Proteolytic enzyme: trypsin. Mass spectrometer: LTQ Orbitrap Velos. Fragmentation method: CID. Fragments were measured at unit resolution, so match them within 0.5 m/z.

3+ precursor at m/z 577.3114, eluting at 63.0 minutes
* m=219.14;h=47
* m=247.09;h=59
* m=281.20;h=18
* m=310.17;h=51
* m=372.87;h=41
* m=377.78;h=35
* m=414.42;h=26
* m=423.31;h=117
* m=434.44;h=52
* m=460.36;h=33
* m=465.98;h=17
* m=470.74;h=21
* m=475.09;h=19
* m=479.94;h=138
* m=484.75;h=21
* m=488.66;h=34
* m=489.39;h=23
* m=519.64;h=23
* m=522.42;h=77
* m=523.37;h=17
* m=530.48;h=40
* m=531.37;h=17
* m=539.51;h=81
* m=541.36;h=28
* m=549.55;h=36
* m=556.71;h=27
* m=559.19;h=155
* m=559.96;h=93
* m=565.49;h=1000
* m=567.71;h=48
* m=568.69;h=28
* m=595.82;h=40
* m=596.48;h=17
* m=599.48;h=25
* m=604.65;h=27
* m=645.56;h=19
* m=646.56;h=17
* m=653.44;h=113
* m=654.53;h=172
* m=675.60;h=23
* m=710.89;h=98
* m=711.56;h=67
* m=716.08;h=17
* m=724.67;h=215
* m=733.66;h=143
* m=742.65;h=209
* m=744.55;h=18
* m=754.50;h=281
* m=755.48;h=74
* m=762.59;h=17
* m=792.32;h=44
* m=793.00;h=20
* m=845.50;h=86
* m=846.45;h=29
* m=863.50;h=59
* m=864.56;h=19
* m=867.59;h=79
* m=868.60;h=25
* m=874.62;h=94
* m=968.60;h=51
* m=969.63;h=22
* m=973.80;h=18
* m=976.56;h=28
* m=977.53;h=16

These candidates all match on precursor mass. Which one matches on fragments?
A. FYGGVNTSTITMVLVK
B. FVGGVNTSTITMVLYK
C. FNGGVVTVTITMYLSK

Answer: B

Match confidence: 0.99
Peak assignments:
219.14,a2
310.17,y2
377.78,y6^2
423.31,y3
460.36,b5
479.94,b10-H2O^2
484.75,y8^2
522.42,y4
523.37,y4+i
539.51,b11^2
595.82,b12-H2O^2
653.44,y5
654.53,b13^2
710.89,b14^2
733.66,y14-H2O^2
742.65,y14^2
754.50,y6
755.48,y6+i
845.50,b9-H2O
863.50,b9
864.56,b9+i
867.59,y7
868.60,y7+i
968.60,y8
969.63,y8+i
976.56,b10
977.53,b10+i